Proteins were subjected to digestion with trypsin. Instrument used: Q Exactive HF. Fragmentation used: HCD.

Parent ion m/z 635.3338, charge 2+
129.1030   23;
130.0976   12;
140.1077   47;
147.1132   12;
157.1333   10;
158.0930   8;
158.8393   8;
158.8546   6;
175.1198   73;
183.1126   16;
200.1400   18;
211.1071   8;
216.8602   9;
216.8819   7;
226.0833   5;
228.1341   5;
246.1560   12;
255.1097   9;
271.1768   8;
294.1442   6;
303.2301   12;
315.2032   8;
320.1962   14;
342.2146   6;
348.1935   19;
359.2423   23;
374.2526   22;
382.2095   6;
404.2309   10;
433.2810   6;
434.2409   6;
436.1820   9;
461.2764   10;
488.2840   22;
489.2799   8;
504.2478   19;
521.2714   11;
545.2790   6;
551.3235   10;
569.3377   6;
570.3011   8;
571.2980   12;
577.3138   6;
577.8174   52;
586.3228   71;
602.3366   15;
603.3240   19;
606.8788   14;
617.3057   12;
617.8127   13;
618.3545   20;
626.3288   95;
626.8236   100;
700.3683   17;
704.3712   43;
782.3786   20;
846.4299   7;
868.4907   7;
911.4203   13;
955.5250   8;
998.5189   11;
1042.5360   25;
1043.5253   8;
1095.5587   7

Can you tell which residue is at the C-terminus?
Residue: arginine (R).

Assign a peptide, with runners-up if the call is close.
DRNLAPDEK[Propionyl]R (confidence 90%)

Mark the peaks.
ion	m/z
y1-NH3	158.0930
y1	175.1198
internal-NL-CO	200.1400
internal-NL	228.1341
b2-NH3	255.1097
y2-NH3	342.2146
y2	359.2423
y3	488.2840
b5	570.3011
y9^2	577.8174
parent-H2O^2	626.3288
parent-NH3^2	626.8236
y5	700.3683
b7	782.3786
b8	911.4203
y8	998.5189
b9	1095.5587

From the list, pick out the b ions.
b5, b7, b8 and b9.

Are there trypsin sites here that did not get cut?
The number of missed sites is 1: after R2.